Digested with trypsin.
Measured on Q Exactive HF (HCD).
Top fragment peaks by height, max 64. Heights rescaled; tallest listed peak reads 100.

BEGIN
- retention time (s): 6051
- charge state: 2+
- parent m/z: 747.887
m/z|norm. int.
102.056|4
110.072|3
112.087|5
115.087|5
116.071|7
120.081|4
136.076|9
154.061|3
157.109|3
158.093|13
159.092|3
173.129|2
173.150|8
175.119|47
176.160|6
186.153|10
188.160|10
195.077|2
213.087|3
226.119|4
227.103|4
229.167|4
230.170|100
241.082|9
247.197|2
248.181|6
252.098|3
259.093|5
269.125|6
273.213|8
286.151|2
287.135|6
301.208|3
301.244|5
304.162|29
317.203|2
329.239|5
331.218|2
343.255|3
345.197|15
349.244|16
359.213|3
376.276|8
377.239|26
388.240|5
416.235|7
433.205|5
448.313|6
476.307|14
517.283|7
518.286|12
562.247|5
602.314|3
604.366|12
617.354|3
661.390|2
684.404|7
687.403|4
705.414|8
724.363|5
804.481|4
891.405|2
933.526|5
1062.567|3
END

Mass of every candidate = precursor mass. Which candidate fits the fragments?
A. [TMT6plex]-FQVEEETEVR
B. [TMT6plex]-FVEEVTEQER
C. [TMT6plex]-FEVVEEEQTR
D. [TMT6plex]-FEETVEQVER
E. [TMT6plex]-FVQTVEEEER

E - [TMT6plex]-FVQTVEEEER. The matched b and y ions number 4 for A, 4 for B, 2 for C, 3 for D and 12 for E.

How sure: 99%
Peak identities: 102.056 -> immonium E | 112.087 -> immonium R-NH3 | 120.081 -> immonium F | 157.109 -> y1-H2O | 158.093 -> y1-NH3 | 175.119 -> y1 | 230.170 -> cleaved tag | 286.151 -> y2-H2O | 287.135 -> y2-NH3 | 304.162 -> y2 | 349.244 -> a1 | 377.239 -> b1 | 433.205 -> y3 | 448.313 -> a2 | 476.307 -> b2 | 562.247 -> y4 | 604.366 -> b3 | 687.403 -> b4-H2O | 705.414 -> b4 | 804.481 -> b5 | 891.405 -> y7 | 933.526 -> b6 | 1062.567 -> b7